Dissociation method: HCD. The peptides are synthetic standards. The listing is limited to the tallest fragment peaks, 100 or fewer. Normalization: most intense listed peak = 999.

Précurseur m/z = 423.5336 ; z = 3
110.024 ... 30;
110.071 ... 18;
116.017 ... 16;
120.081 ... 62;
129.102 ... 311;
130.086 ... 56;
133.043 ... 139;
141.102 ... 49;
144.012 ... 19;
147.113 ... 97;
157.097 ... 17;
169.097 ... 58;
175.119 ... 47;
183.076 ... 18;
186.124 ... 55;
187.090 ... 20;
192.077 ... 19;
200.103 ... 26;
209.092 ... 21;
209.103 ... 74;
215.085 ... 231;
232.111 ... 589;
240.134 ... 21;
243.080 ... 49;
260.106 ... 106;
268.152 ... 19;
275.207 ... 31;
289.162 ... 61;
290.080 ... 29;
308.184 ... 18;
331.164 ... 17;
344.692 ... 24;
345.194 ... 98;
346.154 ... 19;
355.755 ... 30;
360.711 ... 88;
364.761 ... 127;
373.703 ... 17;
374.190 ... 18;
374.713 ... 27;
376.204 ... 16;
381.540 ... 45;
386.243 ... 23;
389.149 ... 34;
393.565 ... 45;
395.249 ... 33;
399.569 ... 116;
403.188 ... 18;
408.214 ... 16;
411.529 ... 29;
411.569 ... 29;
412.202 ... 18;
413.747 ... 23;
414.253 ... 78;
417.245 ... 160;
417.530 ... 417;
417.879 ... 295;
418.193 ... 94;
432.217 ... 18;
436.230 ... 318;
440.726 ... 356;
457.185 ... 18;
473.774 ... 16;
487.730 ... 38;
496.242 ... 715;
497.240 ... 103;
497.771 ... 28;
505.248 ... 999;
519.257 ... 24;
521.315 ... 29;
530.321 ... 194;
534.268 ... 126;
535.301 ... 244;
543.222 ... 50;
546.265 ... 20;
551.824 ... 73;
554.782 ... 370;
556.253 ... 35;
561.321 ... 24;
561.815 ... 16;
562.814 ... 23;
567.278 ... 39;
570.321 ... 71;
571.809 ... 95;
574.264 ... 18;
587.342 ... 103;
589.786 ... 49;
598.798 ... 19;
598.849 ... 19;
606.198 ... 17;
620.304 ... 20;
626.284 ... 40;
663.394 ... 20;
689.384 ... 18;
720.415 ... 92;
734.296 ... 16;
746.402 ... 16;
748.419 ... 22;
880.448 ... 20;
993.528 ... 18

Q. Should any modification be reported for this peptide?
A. Yes. To report: carbamidomethylation on C1 and carbamidomethylation on C4.

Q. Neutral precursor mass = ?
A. The m/z less the proton mass (1.00728), all multiplied by 3, is 1267.579 Da.

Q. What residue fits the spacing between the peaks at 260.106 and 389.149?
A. The difference is 129.043, which corresponds to glutamate (E), residue mass 129.043.

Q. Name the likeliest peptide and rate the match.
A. C(+57.02)VEC(+57.02)GKVFNR [99%]

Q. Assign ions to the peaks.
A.
y8(2+): 505.25
y8-H2O(2+): 496.24
a2: 232.11
precursor-H2O(3+): 417.53
y9(2+): 554.78
y7(2+): 440.73
y3: 436.23
y4: 535.30
a1: 133.04
b2: 260.11
y6: 720.42
y6(2+): 360.71
F immonium: 120.08
y2: 289.16
int GK: 186.12
y1: 175.12
b3: 389.15
int EC(+57.02): 290.08
y5: 663.39
y7: 880.45
y9-NH3(2+): 546.27
y4(2+): 268.15
int C(+57.02)GK: 346.15
y7-NH3(2+): 432.22
b5: 606.20
b6: 734.30

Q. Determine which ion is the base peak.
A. That peak, m/z 505.248, is y8(2+): the last 8 residues (ECGKVFNR), charge 2+.

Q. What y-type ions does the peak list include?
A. y1, y2, y3, y4, y5, y6, y7, y8 and y9.